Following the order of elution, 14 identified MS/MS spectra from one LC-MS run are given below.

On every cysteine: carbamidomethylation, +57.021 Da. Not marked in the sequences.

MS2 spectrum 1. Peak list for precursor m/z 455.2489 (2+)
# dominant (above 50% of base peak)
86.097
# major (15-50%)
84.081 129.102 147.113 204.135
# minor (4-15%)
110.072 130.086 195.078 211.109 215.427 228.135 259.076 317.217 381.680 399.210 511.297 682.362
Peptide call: LNNNHLGK
Match probability: 0.99
Formula: C38H64N14O12; Error: +0.5 ppm
What each peak is: immonium K-NH3 = 84.081 | immonium L/I = 86.097 | immonium H = 110.072 | y1-H2O = 129.102 | y1-NH3 = 130.086 | y1 = 147.113 | y2 = 204.135 | b2-NH3 = 211.109 | b2 = 228.135 | y3 = 317.217 | y6 = 682.362

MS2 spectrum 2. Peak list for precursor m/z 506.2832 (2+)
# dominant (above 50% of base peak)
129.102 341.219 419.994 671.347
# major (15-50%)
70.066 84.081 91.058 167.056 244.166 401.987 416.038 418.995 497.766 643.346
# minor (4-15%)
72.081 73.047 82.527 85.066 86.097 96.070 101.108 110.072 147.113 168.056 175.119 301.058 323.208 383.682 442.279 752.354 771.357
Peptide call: RLEASNPPK
Match probability: 0.90
Formula: C43H74N14O14; Error: +0.9 ppm
What each peak is: immonium P = 70.066 | immonium K-NH3 = 84.081 | immonium L/I = 86.097 | immonium K = 101.108 | y1-H2O = 129.102 | y1 = 147.113 | y2 = 244.166 | y3-H2O = 323.208 | y3 = 341.219 | precursor-NH3++ = 497.766 | b6 = 671.347

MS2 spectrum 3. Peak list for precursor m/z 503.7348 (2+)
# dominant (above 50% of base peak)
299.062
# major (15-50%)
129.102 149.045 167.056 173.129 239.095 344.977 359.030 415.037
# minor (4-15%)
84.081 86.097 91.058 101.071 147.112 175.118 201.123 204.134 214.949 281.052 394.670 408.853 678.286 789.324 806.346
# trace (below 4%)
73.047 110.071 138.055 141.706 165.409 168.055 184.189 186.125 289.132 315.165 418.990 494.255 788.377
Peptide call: SLQCNAEGK
Match probability: 0.98
Formula: C39H67N13O16S; Error: +0.1 ppm
What each peak is: immonium K-NH3 = 84.081 | immonium L/I = 86.097 | immonium Q = 101.071 | y1-H2O = 129.102 | y1 = 147.112 | a2 = 173.129 | y2-H2O = 186.125 | b2 = 201.123 | y2 = 204.134 | y3-H2O = 315.165 | y7-H2O++ = 394.670 | y6 = 678.286 | y7-NH3 = 789.324 | y7 = 806.346

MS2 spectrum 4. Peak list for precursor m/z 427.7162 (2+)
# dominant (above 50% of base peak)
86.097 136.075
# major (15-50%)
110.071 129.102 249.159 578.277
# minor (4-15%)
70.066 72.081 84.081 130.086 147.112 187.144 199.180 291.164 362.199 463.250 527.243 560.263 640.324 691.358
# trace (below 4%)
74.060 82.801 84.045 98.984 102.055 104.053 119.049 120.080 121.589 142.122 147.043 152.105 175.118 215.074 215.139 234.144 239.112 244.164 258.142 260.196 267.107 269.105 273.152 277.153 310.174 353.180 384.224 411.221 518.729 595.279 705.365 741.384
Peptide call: YLDTAGSK
Match probability: 0.99
Formula: C37H59N9O14; Error: -0.4 ppm
What each peak is: immonium T = 74.060 | immonium K-NH3 = 84.081 | immonium L/I = 86.097 | y1-H2O = 129.102 | y1-NH3 = 130.086 | immonium Y = 136.075 | y1 = 147.112 | y2 = 234.144 | a2 = 249.159 | y3-H2O = 273.152 | b2 = 277.153 | y3 = 291.164 | y4 = 362.199 | y5 = 463.250 | y6-H2O = 560.263 | y6 = 578.277 | y7 = 691.358

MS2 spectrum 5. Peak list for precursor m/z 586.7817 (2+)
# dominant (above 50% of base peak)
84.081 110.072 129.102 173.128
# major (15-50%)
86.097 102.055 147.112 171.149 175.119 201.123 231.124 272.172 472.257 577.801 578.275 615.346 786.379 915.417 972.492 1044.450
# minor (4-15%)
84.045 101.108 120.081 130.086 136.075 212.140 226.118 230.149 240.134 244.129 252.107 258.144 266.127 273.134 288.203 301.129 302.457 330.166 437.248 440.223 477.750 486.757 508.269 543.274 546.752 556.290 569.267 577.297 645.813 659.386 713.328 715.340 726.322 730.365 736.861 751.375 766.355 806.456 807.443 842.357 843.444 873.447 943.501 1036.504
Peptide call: KEEAYDYVR
Match probability: 0.99
Formula: C52H77N13O18; Error: -1.8 ppm
What each peak is: immonium E-H2O = 84.045 | immonium K-NH3 = 84.081 | a1 = 101.108 | immonium E = 102.055 | immonium Y = 136.075 | y1 = 175.119 | a2 = 230.149 | b2-H2O = 240.134 | b2 = 258.144 | y3 = 437.248 | precursor-NH3++ = 578.275 | y5 = 715.340 | y6 = 786.379 | y7 = 915.417 | y8 = 1044.450

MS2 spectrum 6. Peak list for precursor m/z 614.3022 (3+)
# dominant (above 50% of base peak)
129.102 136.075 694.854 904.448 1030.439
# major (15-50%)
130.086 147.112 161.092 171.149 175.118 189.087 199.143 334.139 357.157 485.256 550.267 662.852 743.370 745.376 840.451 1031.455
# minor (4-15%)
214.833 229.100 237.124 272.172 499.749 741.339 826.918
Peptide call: TSYTPMQKPASVGAGAM[Oxidation]K
Match probability: 0.90
Formula: C78H129N21O26S2; Error: -0.6 ppm
What each peak is: y1-H2O = 129.102 | y1-NH3 = 130.086 | immonium Y = 136.075 | y1 = 147.112 | a2 = 161.092 | b2 = 189.087 | int PM = 229.100 | b3-H2O = 334.139 | int PMQ = 357.157 | int PMQK = 485.256 | y6 = 550.267 | y14-CH4SO++ = 662.852 | y14++ = 694.854 | y15++ = 745.376 | y16++ = 826.918 | y10-CH4SO = 840.451 | y10 = 904.448

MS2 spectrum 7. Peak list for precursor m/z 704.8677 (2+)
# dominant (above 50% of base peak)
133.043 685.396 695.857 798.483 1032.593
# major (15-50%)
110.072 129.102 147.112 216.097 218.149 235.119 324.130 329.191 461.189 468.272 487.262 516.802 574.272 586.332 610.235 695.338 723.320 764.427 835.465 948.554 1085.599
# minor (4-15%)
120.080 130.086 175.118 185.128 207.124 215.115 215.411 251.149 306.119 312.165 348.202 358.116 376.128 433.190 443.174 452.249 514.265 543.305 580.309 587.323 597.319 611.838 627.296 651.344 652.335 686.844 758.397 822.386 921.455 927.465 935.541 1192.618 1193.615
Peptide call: EGHHIALAQSFAK
Match probability: 0.99
Formula: C63H97N19O18; Error: -3.6 ppm
What each peak is: immonium H = 110.072 | immonium F = 120.080 | y1-H2O = 129.102 | y1-NH3 = 130.086 | y1 = 147.112 | y2 = 218.149 | b3-H2O = 306.119 | b3 = 324.130 | a4 = 433.190 | b4-H2O = 443.174 | y4 = 452.249 | b4 = 461.189 | y10++ = 543.305 | b5 = 574.272 | y5 = 580.309 | y11++ = 611.838 | b6-H2O = 627.296 | y6 = 651.344 | precursor-H2O++ = 695.857 | b7 = 758.397 | y7 = 764.427 | y8 = 835.465 | y9 = 948.554 | y10 = 1085.599
Probably co-isolated: NTCPHIVVGTPGR, charge 2, m/z 704.36; its peaks: y1 = 175.118 | b2 = 216.097 | y3 = 329.191 | b3 = 376.128 | y5 = 487.262 | y6 = 586.332 | b5 = 610.235 | y7 = 685.396 | b6 = 723.320 | y8 = 798.483 | b7 = 822.386 | b8 = 921.455 | y9 = 935.541 | y10 = 1032.593 | y11 = 1192.618

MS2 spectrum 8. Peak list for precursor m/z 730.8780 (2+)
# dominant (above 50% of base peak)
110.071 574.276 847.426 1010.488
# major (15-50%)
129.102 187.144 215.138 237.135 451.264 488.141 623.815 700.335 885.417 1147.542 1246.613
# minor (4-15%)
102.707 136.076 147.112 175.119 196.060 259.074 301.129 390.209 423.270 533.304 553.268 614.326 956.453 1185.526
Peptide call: TIVHYGQEITSGR
Match probability: 0.99
Formula: C63H101N19O21; Error: -0.3 ppm
What each peak is: immonium H = 110.071 | immonium Y = 136.076 | y1 = 175.119 | a2 = 187.144 | b2 = 215.138 | int VH = 237.135 | int HY = 301.129 | a4 = 423.270 | b4 = 451.264 | y5 = 533.304 | y10++ = 574.276 | b5 = 614.326 | y11++ = 623.815 | y8 = 847.426 | y9 = 1010.488 | y10 = 1147.542 | y11 = 1246.613
Probably co-isolated: EM[Oxidation]NDAGQFYTNR, charge 2, m/z 731.31; its peaks: y3 = 390.209 | y4 = 553.268 | y5 = 700.335 | y7 = 885.417 | y8 = 956.453 | y10 = 1185.526

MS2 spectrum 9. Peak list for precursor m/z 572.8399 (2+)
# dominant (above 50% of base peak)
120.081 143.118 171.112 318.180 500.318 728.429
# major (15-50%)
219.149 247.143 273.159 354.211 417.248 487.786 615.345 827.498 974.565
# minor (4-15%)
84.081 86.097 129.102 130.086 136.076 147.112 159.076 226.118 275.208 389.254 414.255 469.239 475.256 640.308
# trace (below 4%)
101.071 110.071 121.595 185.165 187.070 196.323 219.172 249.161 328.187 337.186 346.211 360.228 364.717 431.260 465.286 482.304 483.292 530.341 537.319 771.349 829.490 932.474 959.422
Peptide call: AVFVIDPQKK
Match probability: 0.99
Formula: C54H89N13O14; Error: +0.0 ppm
What each peak is: immonium K-NH3 = 84.081 | immonium L/I = 86.097 | immonium Q = 101.071 | immonium F = 120.081 | y1-H2O = 129.102 | y1-NH3 = 130.086 | a2 = 143.118 | y1 = 147.112 | b2 = 171.112 | int VF-CO = 219.149 | int PQ = 226.118 | int VF = 247.143 | y2 = 275.208 | b3 = 318.180 | int VID = 328.187 | int VFV = 346.211 | int PQK = 354.211 | int FVI = 360.228 | y6++ = 364.717 | a4 = 389.254 | y7++ = 414.255 | b4 = 417.248 | int DPQK = 469.239 | int FVID = 475.256 | y4-H2O = 482.304 | y4-NH3 = 483.292 | y8++ = 487.786 | y4 = 500.318 | y9++ = 537.319 | y5 = 615.345 | y6 = 728.429 | y7 = 827.498 | y8 = 974.565

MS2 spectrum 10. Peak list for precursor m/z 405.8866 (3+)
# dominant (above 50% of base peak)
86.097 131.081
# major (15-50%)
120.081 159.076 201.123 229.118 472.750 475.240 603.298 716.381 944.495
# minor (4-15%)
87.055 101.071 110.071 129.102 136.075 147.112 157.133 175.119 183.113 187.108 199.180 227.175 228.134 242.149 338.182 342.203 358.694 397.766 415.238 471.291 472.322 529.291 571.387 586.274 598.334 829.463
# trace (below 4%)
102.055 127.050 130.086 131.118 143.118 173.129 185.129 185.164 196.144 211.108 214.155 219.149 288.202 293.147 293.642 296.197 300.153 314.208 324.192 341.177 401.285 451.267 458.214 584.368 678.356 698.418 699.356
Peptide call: SAIDILQHYR
Match probability: 0.99
Formula: C54H86N16O16; Error: -2.3 ppm
What each peak is: immonium L/I = 86.097 | immonium Q = 101.071 | immonium H = 110.071 | a2 = 131.081 | immonium Y = 136.075 | int AI-CO = 157.133 | b2 = 159.076 | y1 = 175.119 | int AI = 185.129 | int IL-CO = 199.180 | int ID-CO = 201.123 | int LQ-CO = 214.155 | int IL = 227.175 | int ID = 229.118 | int LQ = 242.149 | y4-NH3++ = 293.642 | int AID = 300.153 | y2 = 338.182 | int IDI = 342.203 | y5++ = 358.694 | y6++ = 415.238 | y3-NH3 = 458.214 | y7++ = 472.750 | y3 = 475.240 | y8++ = 529.291 | y4-NH3 = 586.274 | y4 = 603.298 | y5-NH3 = 699.356 | y5 = 716.381 | y6 = 829.463 | y7 = 944.495

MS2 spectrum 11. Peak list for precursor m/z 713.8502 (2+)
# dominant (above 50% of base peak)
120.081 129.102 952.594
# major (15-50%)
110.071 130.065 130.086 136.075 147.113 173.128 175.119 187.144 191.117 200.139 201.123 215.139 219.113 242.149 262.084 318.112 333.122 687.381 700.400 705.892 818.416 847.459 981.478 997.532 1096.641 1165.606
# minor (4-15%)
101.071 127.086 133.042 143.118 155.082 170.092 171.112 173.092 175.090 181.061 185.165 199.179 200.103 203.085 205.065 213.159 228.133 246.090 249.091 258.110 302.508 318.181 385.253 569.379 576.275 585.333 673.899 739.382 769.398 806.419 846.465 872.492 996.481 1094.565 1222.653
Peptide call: NM[Oxidation]ALYMAVNIDR
Match probability: 0.90
Formula: C60H99N17O19S2; Error: +8.0 ppm
What each peak is: immonium Y = 136.075 | y1 = 175.119 | b2 = 262.084 | b3 = 333.122 | y6 = 687.381 | y7 = 818.416 | y8 = 981.478 | y9 = 1094.565 | y10 = 1165.606

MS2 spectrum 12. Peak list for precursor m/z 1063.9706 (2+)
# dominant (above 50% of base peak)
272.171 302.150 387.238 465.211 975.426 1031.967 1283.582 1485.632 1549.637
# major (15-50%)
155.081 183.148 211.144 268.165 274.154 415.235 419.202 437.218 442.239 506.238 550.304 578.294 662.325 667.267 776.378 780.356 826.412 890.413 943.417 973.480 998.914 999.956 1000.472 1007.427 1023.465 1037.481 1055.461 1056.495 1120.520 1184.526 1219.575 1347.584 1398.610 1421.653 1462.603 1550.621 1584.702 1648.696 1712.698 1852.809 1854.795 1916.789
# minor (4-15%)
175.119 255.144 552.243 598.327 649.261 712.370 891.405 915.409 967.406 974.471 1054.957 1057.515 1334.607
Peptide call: LPGFYSDYM[Oxidation]FNNGVSM[Oxidation]PR
Match probability: 0.99
Formula: C95H135N23O29S2; Error: +1.4 ppm
What each peak is: y1 = 175.119 | a2 = 183.148 | b2 = 211.144 | y2-NH3 = 255.144 | b3 = 268.165 | y2 = 272.171 | int PGF = 302.150 | a4 = 387.238 | b4 = 415.235 | y3 = 419.202 | y4-CH4SO = 442.239 | int PGFY = 465.211 | y4 = 506.238 | a5 = 550.304 | int PGFYS = 552.243 | b5 = 578.294 | y6-CH4SO = 598.327 | y6 = 662.325 | int PGFYSD = 667.267 | y7-CH4SO = 712.370 | y7 = 776.378 | b7 = 780.356 | y8-CH4SO = 826.412 | y8 = 890.413 | b8 = 943.417 | y9-CH4SO = 973.480 | y17-CH4SO++ = 975.426 | y17-NH3++ = 998.914 | y17++ = 1007.427 | precursor-CH4SO++ = 1031.967 | y9 = 1037.481 | precursor-H2O++ = 1054.957 | precursor-NH3++ = 1055.461 | y10-CH4SO = 1120.520 | y10 = 1184.526 | y11-CH4SO = 1283.582 | y11 = 1347.584 | y12-CH4SO = 1398.610 | y12 = 1462.603 | y13-CH4SO = 1485.632 | y13 = 1549.637 | y14-CH4SO = 1648.696 | y14 = 1712.698 | y16 = 1916.789

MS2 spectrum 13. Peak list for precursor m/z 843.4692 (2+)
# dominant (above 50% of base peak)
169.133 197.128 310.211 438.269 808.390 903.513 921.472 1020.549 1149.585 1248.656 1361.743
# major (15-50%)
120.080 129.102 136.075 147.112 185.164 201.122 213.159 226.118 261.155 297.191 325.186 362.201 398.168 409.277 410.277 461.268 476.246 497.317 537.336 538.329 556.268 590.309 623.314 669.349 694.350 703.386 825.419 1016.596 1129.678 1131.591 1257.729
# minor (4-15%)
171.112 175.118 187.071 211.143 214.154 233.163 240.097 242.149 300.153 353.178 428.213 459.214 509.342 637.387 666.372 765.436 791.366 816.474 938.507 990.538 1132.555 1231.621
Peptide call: GAPVLVEVLNAFNNTK
Match probability: 0.90
Formula: C76H124N20O23; Error: +5.4 ppm
What each peak is: immonium F = 120.080 | y1-H2O = 129.102 | y1 = 147.112 | int PV-CO = 169.133 | int VL-CO = 185.164 | int PV = 197.128 | int VL = 213.159 | b3 = 226.118 | a4 = 297.191 | int PVL = 310.211 | b4 = 325.186 | y3 = 362.201 | int PVLV = 409.277 | a5 = 410.277 | b5 = 438.269 | y4-NH3 = 459.214 | y4 = 476.246 | a6 = 509.342 | b6 = 537.336 | y5 = 623.314 | int PVLVEV = 637.387 | b7 = 666.372 | y6 = 694.350 | b8 = 765.436 | y7-NH3 = 791.366 | y7 = 808.390 | y8 = 921.472 | y9 = 1020.549 | y10-H2O = 1131.591 | y10-NH3 = 1132.555 | y10 = 1149.585 | y11-NH3 = 1231.621 | y11 = 1248.656 | y12 = 1361.743

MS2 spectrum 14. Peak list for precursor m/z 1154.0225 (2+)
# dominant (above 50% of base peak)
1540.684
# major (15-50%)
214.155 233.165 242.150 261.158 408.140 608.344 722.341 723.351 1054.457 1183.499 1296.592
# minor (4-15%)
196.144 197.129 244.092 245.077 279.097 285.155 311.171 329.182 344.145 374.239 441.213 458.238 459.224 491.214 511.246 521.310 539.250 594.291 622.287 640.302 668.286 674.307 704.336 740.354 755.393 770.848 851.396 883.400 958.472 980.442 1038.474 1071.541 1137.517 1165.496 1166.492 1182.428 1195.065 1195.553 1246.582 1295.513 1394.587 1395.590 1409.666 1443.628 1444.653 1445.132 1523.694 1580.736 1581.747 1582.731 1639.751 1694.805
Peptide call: FLYDEVPGFQMEMMDDLVK
Match probability: 0.90
Formula: C104H155N21O32S3; Error: -0.2 ppm
What each peak is: a2 = 233.165 | b2 = 261.158 | int DEV = 344.145 | int YDE = 408.140 | b4 = 539.250 | a5 = 640.302 | b5 = 668.286 | y13++ = 770.848 | y7 = 851.396 | y8 = 980.442 | y12 = 1443.628 | y13 = 1540.684 | y14 = 1639.751

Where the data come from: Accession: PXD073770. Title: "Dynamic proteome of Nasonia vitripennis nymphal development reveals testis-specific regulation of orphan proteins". The sample analysed here came from Nasonia vitripennis. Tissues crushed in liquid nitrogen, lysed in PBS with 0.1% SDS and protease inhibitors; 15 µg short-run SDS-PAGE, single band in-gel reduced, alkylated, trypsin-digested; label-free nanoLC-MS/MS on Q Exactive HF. Peptides were produced with trypsin as the protease. Mass spectrometer: Q Exactive HF.